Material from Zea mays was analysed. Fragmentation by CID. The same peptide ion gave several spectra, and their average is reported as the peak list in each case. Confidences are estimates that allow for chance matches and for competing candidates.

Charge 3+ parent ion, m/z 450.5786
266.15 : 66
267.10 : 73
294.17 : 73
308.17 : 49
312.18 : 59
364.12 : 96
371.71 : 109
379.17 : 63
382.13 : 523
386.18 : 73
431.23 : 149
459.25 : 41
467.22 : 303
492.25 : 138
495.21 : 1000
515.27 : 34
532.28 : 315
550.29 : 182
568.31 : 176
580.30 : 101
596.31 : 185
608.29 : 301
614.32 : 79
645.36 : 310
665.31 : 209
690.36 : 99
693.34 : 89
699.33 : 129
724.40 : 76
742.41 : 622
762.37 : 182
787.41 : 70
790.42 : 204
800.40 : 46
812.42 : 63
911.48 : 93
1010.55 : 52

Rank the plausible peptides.
HEDLIPLTFHK - high, 99%

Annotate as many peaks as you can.
- 266.15: y2-H2O+
- 267.10: b2+
- 294.17: int. PLT-H2O
- 312.18: int. PLT
- 364.12: b3-H2O+
- 371.71: y6++
- 382.13: b3+
- 386.18: int. TFH
- 431.23: y3+
- 459.25: int. PLTF
- 467.22: a4+
- 495.21: b4+
- 532.28: y4+
- 580.30: a5+
- 596.31: int. PLTFH
- 608.29: b5+
- 645.36: y5+
- 724.40: y6-H2O+
- 742.41: y6+

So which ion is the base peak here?
m/z 495.21 is labelled b4+, which refers to the first 4 residues (HEDL), charge 1+.

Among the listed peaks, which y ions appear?
y3, y4, y5 and y6.